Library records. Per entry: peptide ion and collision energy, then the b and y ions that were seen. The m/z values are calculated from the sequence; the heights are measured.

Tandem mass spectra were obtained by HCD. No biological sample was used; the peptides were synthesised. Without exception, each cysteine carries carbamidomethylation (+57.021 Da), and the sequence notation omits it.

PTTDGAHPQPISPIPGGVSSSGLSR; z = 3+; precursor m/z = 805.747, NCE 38
175.119|11 = y1
199.108|9 = b2
262.151|3 = y2
300.155|2 = b3
340.654|3 = b7^2
375.235|1 = y3
389.180|1 = b8^2
415.182|5 = b4
432.257|4 = y4
453.209|28 = b9^2
501.736|8 = b10^2
502.262|27 = y11^2
519.289|7 = y5
543.241|4 = b6
558.278|3 = b11^2
601.794|4 = b12^2
606.321|10 = y6
607.330|3 = y13^2
650.320|4 = b13^2
680.300|29 = b7
693.353|36 = y7
777.353|5 = b8
792.421|5 = y8
849.442|15 = y9
905.411|23 = b9
906.464|38 = y10
1002.464|1 = b10
1003.517|100 = y11
1115.548|5 = b11
1202.580|6 = b12
1213.654|10 = y13
1299.633|1 = b13
1300.686|6 = y14
1412.717|4 = b14
1510.822|2 = y16
1735.934|1 = y18

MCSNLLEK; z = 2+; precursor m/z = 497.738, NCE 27
147.113|9 = y1
276.155|10 = y2
292.078|34 = b2
379.110|2 = b3
389.239|8 = y3
432.218|24 = y7^2
493.153|2 = b4
502.324|4 = y4
606.237|4 = b5
616.366|7 = y5
703.398|100 = y6
719.321|2 = b6
848.364|1 = b7
863.429|77 = y7

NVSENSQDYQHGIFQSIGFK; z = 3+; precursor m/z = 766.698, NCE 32
147.113|20 = y1
214.119|79 = b2
276.163|2 = y5^2
294.181|17 = y2
301.151|9 = b3
351.203|65 = y3
464.287|16 = y4
551.319|30 = y5
567.309|14 = y10^2
679.377|13 = y6
712.870|8 = y12^2
759.327|4 = b7
770.383|13 = y13^2
826.446|44 = y7
834.412|9 = y14^2
874.387|3 = b15^2
877.928|29 = y15^2
934.950|31 = y16^2
939.530|9 = y8
996.551|50 = y9
999.471|13 = y17^2
1042.987|100 = y18^2
1076.490|2 = b19^2
1092.521|2 = y19^2
1133.610|39 = y10
1261.669|9 = y11
1424.732|10 = y12
1539.759|8 = y13

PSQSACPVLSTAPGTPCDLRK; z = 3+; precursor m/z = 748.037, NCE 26
147.113|1 = y1
185.092|10 = b2
303.214|1 = y2
313.151|9 = b3
394.708|11 = y6^2
400.183|16 = b4
416.298|10 = y3
445.232|2 = y7^2
471.220|29 = b5
473.742|1 = y8^2
522.269|68 = y9^2
531.325|1 = y4
557.787|11 = y10^2
608.311|4 = y11^2
631.250|27 = b6
651.827|6 = y12^2
691.356|1 = y5
708.369|5 = y13^2
757.903|1 = y14^2
788.408|27 = y6
806.430|21 = y15^2
827.372|27 = b8
886.445|15 = y16^2
889.456|3 = y7
921.964|8 = y17^2
940.456|12 = b9
946.477|9 = y8
965.480|21 = y18^2
1027.488|4 = b10
1029.509|9 = y19^2
1043.530|100 = y9
1048.499|1 = b20^2
1073.025|12 = y20^2
1114.567|10 = y10
1128.535|2 = b11
1199.573|9 = b12
1215.615|5 = y11
1302.647|9 = y12
1415.731|3 = y13

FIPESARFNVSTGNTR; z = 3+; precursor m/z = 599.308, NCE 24
175.119|1 = y1
261.160|11 = b2
318.159|1 = y6^2
447.231|1 = y4
498.249|1 = y9^2
548.279|2 = y5
574.287|1 = b5
576.299|1 = y10^2
611.818|1 = y11^2
624.822|1 = b11^2
635.311|3 = y6
655.334|11 = y12^2
675.346|1 = b12^2
719.855|5 = y13^2
760.878|1 = b14^2
768.382|100 = y14^2
824.924|1 = y15^2

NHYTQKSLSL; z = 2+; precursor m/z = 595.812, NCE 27
110.071|3 = imm(H)
132.102|4 = y1
219.134|37 = y2
252.109|100 = b2
332.218|4 = y3
386.690|2 = b6^2
415.172|32 = b3
419.250|3 = y4
430.206|15 = b7^2
486.749|32 = b8^2
516.220|5 = b4
530.265|28 = b9^2
538.790|36 = y9^2
547.345|11 = y5
644.279|17 = b5
675.404|7 = y6
772.374|11 = b6
776.451|33 = y7
859.406|8 = b7
939.515|56 = y8
972.490|11 = b8
1059.522|1 = b9
1076.573|1 = y9

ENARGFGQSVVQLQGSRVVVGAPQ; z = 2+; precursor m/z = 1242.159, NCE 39
147.076|18 = y1
244.093|9 = b2
244.129|100 = y2
315.130|3 = b3
315.166|6 = y3
372.188|2 = y4
471.231|18 = b4
528.253|5 = b5
637.318|3 = b12^2
675.321|4 = b6
693.860|2 = b13^2
732.342|5 = b7
786.400|2 = b15^2
825.494|3 = y8
860.401|7 = b8
907.966|12 = b17^2
912.526|2 = y9
947.433|7 = b9
957.501|3 = b18^2
969.548|12 = y10
1007.035|2 = b19^2
1007.047|2 = y20^2
1046.501|13 = b10
1056.569|2 = b20^2
1085.080|7 = b21^2
1085.098|7 = y21^2
1097.606|10 = y11
1120.598|7 = b22^2
1120.617|7 = y22^2
1145.570|17 = b11
1169.125|12 = b23^2
1177.638|13 = y23^2
1210.690|14 = y12
1273.628|16 = b12
1338.749|13 = y13
1386.712|9 = b13
1437.817|14 = y14
1514.771|8 = b14
1536.886|6 = y15
1571.792|3 = b15
1623.918|12 = y16
1658.824|2 = b16
1751.976|3 = y17
1808.998|7 = y18
1956.066|2 = y19

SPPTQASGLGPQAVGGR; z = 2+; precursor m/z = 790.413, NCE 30
175.119|24 = y1
185.092|66 = b2
282.145|13 = b3
289.162|31 = y3
383.193|18 = b4
388.230|11 = y4
511.251|17 = b5
582.288|29 = b6
669.320|17 = b7
684.379|26 = y7
698.371|38 = y15^2
726.342|14 = b8
741.400|61 = y8
746.897|100 = y16^2
854.484|13 = y9
911.506|41 = y10
998.538|56 = y11
1069.575|56 = y12
1197.633|26 = y13
1395.734|76 = y15

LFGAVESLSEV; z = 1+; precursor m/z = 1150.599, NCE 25
247.129|5 = y2
261.160|6 = b2
318.181|11 = b3
334.161|14 = y3
389.218|49 = b4
447.245|7 = y4
488.287|59 = b5
534.277|14 = y5
617.329|86 = b6
663.320|41 = y6
704.361|94 = b7
762.388|16 = y7
817.445|100 = b8
833.425|7 = y8
890.447|10 = y9
904.477|41 = b9
1033.520|45 = b10
1037.515|5 = y10

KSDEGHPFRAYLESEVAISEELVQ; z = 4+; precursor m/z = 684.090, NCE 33
147.076|67 = y1
246.145|12 = y2
331.161|4 = b3
582.941|30 = b15^3
615.964|29 = b16^3
639.643|36 = b17^3
644.807|3 = b11^2
654.284|9 = b6
677.337|3 = b18^3
701.349|7 = b12^2
706.348|12 = b19^3
765.870|11 = b13^2
809.386|6 = b14^2
873.908|76 = b15^2
923.442|60 = b16^2
958.961|100 = b17^2
1015.503|28 = b18^2
1059.019|5 = b19^2
1123.540|12 = b20^2
1188.061|14 = b21^2

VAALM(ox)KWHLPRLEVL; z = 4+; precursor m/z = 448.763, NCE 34
132.102|100 = y1
171.113|61 = b2
231.170|74 = y2
242.150|21 = b3
360.213|4 = y3
488.801|5 = y8^2
521.294|12 = b13^3
581.840|5 = y9^2
582.323|4 = b10^2
645.888|6 = y10^2
719.405|19 = y11^2
726.451|86 = y6
775.947|8 = y12^2
781.437|27 = b13^2
811.466|4 = y13^2
816.444|5 = b7
839.535|18 = y7
976.594|12 = y8
1162.673|5 = y9